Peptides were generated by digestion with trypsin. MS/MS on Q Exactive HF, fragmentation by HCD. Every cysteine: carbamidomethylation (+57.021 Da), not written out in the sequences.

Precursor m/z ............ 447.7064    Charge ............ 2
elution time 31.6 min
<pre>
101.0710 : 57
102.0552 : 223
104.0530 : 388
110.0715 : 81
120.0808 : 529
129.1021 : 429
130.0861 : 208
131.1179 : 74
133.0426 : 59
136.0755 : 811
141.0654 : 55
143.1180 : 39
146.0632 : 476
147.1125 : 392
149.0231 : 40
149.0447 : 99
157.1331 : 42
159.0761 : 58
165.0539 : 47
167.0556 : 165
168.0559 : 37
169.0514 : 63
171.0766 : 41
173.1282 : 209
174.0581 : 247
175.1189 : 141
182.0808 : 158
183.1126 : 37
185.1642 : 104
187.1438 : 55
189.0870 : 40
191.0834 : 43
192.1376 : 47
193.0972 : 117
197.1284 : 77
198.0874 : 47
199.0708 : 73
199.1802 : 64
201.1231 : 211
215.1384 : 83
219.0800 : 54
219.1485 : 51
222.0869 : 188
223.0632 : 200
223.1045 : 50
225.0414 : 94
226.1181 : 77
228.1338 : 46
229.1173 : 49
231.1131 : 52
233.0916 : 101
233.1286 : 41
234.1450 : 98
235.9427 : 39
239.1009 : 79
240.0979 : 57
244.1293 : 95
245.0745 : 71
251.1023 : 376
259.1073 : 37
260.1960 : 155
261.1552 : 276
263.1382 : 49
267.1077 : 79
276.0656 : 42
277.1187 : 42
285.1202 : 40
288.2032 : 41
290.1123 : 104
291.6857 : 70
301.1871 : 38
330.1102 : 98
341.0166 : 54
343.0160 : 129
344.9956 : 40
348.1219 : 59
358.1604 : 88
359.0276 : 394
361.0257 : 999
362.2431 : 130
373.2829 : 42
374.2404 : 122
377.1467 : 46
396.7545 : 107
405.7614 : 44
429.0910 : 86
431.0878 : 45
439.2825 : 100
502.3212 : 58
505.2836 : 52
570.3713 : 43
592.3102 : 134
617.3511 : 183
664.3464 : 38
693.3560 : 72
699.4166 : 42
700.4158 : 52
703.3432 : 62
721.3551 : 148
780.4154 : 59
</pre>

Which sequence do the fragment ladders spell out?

The precursor's neutral mass is 893.398 Da, given m/z 447.7064 and charge 2+.

y series, C-terminal end first, starting from the mass of water plus a proton (19.018):
y1 147.1125: +128.0947 = K
y2 261.1552: +114.0427 = N
y3 374.2404: +113.0852 = L/I
y4 505.2836: +131.0432 = M
y5 592.3102: +87.0266 = S
y6 721.3551: +129.0449 = E
Remaining mass between the last y ion and MH+: 173.05 = M with the terminal +42.01

The peptide [+42.0106]-MESMLNK is the match, with a theoretical mass of 893.399 Da. These steps cannot tell L from I.

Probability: 99%
Peak labels: 147.11 = y1, 261.16 = y2, 374.24 = y3, 505.28 = y4, 592.31 = y5, 721.36 = y6, 174.06 = b1, 129.10 = y1-H2O, 130.09 = y1-NH3, 244.13 = y2-NH3, 703.34 = y6-H2O, 146.06 = a1, 330.11 = int(ESM-H2O), 348.12 = int(ESM), 102.06 = imm E, 104.05 = imm M